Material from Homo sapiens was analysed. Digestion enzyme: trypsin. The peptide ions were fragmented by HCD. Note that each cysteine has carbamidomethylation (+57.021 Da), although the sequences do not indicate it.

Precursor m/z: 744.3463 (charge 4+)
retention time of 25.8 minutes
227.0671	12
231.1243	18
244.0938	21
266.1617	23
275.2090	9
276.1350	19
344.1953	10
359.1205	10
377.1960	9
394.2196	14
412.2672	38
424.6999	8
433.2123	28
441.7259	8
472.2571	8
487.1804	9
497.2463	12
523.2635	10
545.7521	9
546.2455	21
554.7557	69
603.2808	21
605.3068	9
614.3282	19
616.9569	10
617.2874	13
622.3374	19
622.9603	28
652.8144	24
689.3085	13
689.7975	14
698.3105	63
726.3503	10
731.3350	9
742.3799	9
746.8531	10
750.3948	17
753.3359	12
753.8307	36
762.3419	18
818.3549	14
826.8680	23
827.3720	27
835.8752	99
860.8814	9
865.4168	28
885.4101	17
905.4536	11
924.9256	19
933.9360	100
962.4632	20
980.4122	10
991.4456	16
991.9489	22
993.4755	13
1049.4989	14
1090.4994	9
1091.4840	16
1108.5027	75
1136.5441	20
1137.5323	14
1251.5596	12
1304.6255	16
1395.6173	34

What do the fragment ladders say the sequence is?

Precursor: m/z 744.3463; charge: 4+; neutral mass: 2973.356 Da.

Reading from the C-terminal end, the y series starts at water plus a proton (19.018):
y2 275.2090: +256.1912 = a mass that would fit K + K
y3 412.2672: +137.0582 = H
y5 614.3282: +202.0610 = a gap (could be A + M, or D + S, in either order)
y6 742.3799: +128.0517 = Q
y7 905.4536: +163.0737 = Y
y8 962.4632: +57.0096 = G
y9 1049.4989: +87.0357 = S
y10 1136.5441: +87.0452 = S
y11 1251.5596: +115.0155 = D
y13 1395.6173: +144.0577 = a gap (could be G + S, in either order)
Delta mass, final y ion to intact peptide (MH+): 1578.75 = a gap (residues unknown)

b ladder, starting at 1.007 for a proton, read from the N-terminus:
b2 266.1617: +265.1544 = a gap (could be H + K, in either order)
b3 394.2196: +128.0579 = Q
b4 523.2635: +129.0439 = E
b5 622.3374: +99.0739 = V
b6 750.3948: +128.0574 = Q
b7 865.4168: +115.0220 = D
b8 993.4755: +128.0587 = Q
b9 1108.5027: +115.0272 = D
b11 1304.6255: +196.1228 = a gap (could be P + V, in either order)

b 1304.6255 plus y 1395.6173 differs from the neutral mass plus two protons by 275.13 = a gap (could be F + Q, or K + M(+15.99), in either order)

These steps get as far as {265.1544}QEVQDQD{196.1228}{275.13}{144.0577}DSSGYQ{202.0610}H{256.1912}, leaving the gaps open.

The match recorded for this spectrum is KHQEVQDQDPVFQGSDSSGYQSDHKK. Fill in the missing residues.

- KH: calculated 265.154, observed 265.1544
- PV: calculated 196.121, observed 196.1228
- FQ: calculated 275.127, observed 275.13
- GS: calculated 144.053, observed 144.0577
- SD: calculated 202.059, observed 202.0610
- KK: calculated 256.190, observed 256.1912
Whole peptide: calculated 2973.349 Da, measured 2973.356.

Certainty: high
Fragment ions:
* 244.0938 = internal-QD
* 266.1617 = b(2)+
* 275.2090 = y(2)+
* 276.1350 = internal-FQ
* 344.1953 = internal-PVF
* 359.1205 = internal-DQD
* 377.1960 = b(3)-NH3+
* 394.2196 = b(3)+
* 412.2672 = y(3)+
* 424.6999 = b(7)-NH3++
* 433.2123 = b(7)++
* 472.2571 = internal-PVFQ
* 487.1804 = internal-QDQD
* 497.2463 = b(8)++
* 523.2635 = b(4)+
* 545.7521 = b(9)-H2O++
* 546.2455 = b(9)-NH3++
* 554.7557 = b(9)++
* 603.2808 = b(10)++
* 605.3068 = b(5)-NH3+
* 614.3282 = y(5)+
* 622.3374 = b(5)+
* 622.9603 = y(17)+++
* 652.8144 = b(11)++
* 689.3085 = y(13)-H2O++
* 689.7975 = y(13)-NH3++
* 698.3105 = y(13)++
* 726.3503 = b(12)++
* 742.3799 = y(6)+
* 750.3948 = b(6)+
* 753.3359 = y(14)-H2O++
* 753.8307 = y(14)-NH3++
* 762.3419 = y(14)++
* 826.8680 = y(15)-H2O++
* 827.3720 = y(15)-H2O++ M+1
* 835.8752 = y(15)++
* 865.4168 = b(7)+
* 885.4101 = y(16)++
* 905.4536 = y(7)+
* 924.9256 = y(17)-H2O++
* 933.9360 = y(17)++
* 962.4632 = y(8)+
* 991.4456 = y(18)++
* 991.9489 = y(18)++ M+1
* 993.4755 = b(8)+
* 1049.4989 = y(9)+
* 1090.4994 = b(9)-H2O+
* 1091.4840 = b(9)-NH3+
* 1108.5027 = b(9)+
* 1136.5441 = y(10)+
* 1251.5596 = y(11)+
* 1304.6255 = b(11)+
* 1395.6173 = y(13)+